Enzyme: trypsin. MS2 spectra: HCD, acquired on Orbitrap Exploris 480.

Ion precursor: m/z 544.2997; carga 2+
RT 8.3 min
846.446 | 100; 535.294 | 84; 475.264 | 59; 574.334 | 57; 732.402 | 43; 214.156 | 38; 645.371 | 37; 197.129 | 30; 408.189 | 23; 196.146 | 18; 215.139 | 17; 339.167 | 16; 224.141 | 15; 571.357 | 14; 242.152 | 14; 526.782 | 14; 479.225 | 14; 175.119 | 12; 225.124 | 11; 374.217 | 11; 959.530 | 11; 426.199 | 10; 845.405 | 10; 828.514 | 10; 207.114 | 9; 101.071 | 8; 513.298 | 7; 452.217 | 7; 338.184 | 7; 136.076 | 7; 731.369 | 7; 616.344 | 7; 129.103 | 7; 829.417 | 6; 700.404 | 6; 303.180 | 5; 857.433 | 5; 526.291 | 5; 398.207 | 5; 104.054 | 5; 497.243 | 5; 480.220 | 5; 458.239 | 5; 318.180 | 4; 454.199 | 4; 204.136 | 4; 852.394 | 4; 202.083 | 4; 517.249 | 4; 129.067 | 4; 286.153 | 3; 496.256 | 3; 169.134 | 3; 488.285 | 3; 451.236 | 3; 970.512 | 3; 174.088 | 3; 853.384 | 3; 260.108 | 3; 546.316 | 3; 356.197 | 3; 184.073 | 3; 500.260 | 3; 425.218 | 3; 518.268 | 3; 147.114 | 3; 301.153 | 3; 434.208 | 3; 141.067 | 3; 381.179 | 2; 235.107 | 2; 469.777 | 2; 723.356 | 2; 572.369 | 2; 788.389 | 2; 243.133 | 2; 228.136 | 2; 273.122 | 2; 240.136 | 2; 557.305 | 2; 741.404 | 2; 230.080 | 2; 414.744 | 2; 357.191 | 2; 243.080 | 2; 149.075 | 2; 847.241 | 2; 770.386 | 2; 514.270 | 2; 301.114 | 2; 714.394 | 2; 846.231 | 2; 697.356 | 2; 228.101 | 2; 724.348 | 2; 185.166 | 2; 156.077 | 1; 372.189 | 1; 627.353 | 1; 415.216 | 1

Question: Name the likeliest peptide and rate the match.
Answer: QLNSAVTAQR, secure

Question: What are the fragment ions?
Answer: [(846.446, "y8"), (535.294, "precursor-H2O++"), (475.264, "y4"), (574.334, "y5"), (732.402, "y7"), (214.156, "a2"), (645.371, "y6"), (339.167, "b3-NH3"), (224.141, "b2-H2O"), (242.152, "b2"), (175.119, "y1"), (225.124, "b2-NH3"), (374.217, "y3"), (959.530, "y9"), (426.199, "b4-NH3"), (101.071, "a1"), (338.184, "b3-H2O"), (829.417, "y8-NH3"), (303.180, "y2"), (497.243, "b5-NH3"), (458.239, "y4-NH3"), (202.083, "int(NS)"), (286.153, "y2-NH3"), (496.256, "b5-H2O"), (174.088, "int(NS-CO)"), (356.197, "b3"), (184.073, "int(NS-H2O)"), (425.218, "b4-H2O"), (301.153, "int(TAQ)"), (228.136, "int(LN)"), (273.122, "int(NSA)"), (557.305, "y5-NH3"), (357.191, "y3-NH3"), (514.270, "b5"), (714.394, "y7-H2O"), (697.356, "b7-NH3"), (372.189, "int(NSAV)"), (627.353, "y6-H2O"), (415.216, "y8-NH3++")]

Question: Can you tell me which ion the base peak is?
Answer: The peak at m/z 846.446 belongs to y8, i.e. the last 8 residues (NSAVTAQR), charge 1+.